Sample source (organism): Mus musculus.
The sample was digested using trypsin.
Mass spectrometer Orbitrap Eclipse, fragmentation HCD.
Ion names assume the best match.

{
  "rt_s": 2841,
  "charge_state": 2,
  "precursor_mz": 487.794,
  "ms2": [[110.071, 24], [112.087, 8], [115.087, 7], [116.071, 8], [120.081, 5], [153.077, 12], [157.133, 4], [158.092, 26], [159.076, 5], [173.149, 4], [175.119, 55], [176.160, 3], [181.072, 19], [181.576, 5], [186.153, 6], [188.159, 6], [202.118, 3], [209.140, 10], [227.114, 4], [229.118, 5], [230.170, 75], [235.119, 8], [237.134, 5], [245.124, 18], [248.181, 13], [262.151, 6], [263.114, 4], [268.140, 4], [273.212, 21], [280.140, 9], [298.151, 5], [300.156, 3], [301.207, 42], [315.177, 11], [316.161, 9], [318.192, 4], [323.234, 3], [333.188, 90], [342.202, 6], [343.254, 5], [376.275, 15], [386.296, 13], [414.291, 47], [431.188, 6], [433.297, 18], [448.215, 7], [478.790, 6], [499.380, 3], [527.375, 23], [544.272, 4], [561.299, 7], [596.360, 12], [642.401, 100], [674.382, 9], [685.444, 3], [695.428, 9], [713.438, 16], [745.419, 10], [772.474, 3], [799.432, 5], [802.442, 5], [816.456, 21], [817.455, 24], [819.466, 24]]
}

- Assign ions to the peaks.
  Imm-R-NH3 (112.087), y1-NH3 (158.092), AS internal (159.076), y1 (175.119), LD internal (229.118), cleaved tag (230.170), y2-NH3 (245.124), y2 (262.151), a1 (273.212), LDA internal (300.156), b1 (301.207), y3-H2O (315.177), y3-NH3 (316.161), y3 (333.188), ILD internal (342.202), a2 (386.296), b2 (414.291), y4-NH3 (431.188), y4 (448.215), parent-H2O 2+ (478.790), a3 (499.380), b3 (527.375), y5-NH3 (544.272), y5 (561.299), b4 (642.401), y6 (674.382), a5 (685.444), b5-H2O (695.428), b5 (713.438)

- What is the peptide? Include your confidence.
  [TMT6plex]-AILDASR
Certainty: firm

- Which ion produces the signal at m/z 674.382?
  The peak at m/z 674.382 is the ion y6, which here means the last 6 residues (ILDASR), charge 1+.

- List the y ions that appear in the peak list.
  y1, y2, y3, y4, y5 and y6.